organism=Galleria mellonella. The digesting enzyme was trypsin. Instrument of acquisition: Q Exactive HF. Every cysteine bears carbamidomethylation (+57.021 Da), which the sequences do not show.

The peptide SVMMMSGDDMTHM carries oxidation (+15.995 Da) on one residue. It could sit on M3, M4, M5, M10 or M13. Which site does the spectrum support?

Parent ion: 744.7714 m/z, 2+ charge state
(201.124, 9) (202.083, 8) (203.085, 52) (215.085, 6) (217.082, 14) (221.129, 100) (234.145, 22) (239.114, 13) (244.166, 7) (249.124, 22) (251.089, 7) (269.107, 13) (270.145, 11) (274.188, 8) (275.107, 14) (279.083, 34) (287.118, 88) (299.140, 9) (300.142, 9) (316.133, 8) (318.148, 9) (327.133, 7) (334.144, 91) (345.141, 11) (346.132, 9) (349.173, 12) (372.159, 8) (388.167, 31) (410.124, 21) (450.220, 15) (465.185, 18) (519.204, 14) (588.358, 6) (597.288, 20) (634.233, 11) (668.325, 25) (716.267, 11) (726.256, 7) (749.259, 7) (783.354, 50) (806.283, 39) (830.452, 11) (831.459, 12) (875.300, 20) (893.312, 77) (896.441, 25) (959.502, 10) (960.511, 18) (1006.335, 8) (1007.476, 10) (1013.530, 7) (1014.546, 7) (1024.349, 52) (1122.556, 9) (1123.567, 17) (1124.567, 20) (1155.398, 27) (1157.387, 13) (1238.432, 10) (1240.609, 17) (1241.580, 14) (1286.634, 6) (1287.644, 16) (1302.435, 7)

M3 accounts for b3 at 334.144 and y10 at 1155.398, which M4 cannot do. The site that agrees with b3 at 334.144, y9 at 1024.349 and y10 at 1155.398 is M3 and not M5. The signal assigned to b3 at 334.144, y8 at 893.312 and y9 at 1024.349 is compatible with M3 and not with M10. The peptide is SVM[Oxidation]MMSGDDMTHM, with the modification on M3.

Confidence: 99%
Interpreted peaks: 269.107 is y2-H2O, 270.145 is b3-CH4SO, 287.118 is y2, 316.133 is b3-H2O, 334.144 is b3, 388.167 is y3, 410.124 is internal-M[Oxidation]MM, 465.185 is b4, 519.204 is y4, 634.233 is y5, 749.259 is y6, 806.283 is y7, 875.300 is y8-H2O, 893.312 is y8, 1006.335 is y9-H2O, 1024.349 is y9, 1155.398 is y10, 1238.432 is y11-CH4SO, 1302.435 is y11